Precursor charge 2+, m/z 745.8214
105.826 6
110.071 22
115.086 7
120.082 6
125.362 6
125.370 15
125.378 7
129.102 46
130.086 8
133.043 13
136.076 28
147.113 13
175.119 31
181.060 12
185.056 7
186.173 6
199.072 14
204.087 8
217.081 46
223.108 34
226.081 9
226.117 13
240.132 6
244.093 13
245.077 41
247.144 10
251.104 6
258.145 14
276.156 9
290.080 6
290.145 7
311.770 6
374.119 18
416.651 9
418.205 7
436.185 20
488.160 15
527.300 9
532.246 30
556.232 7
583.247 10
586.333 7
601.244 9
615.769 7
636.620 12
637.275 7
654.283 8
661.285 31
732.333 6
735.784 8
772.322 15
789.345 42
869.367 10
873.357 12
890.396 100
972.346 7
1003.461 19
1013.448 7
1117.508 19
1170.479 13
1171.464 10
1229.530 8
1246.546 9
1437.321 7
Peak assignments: 175.119 [y1], 217.081 [a2], 226.081 [int(EN-H2O)], 244.093 [int(EN)], 245.077 [b2], 290.145 [y2], 374.119 [b3], 418.205 [y3], 488.160 [b4], 532.246 [y4], 601.244 [b5], 661.285 [y5], 772.322 [y6-NH3], 789.345 [y6], 873.357 [y7-NH3], 890.396 [y7], 1003.461 [y8], 1117.508 [y9], 1229.530 [y10-NH3], 1246.546 [y10]
ID: DEENLTQENQDR (0.99)
Modified residues: none
Formula: C57H91N19O28
Error: +0.1 ppm
Source protein: Alpha-1-antichymotrypsin (SERPINA3, P01011)
Residues: 30-41
Species: Homo sapiens
Peptide ends: one end was not made by the enzyme

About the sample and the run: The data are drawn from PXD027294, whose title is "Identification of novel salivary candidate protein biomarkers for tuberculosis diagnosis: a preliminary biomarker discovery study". Taxon: Homo sapiens. Conditions of this sample: material: saliva. Proteins were cut into peptides with trypsin. The instrument was Q Exactive, and the fragmentation method was HCD.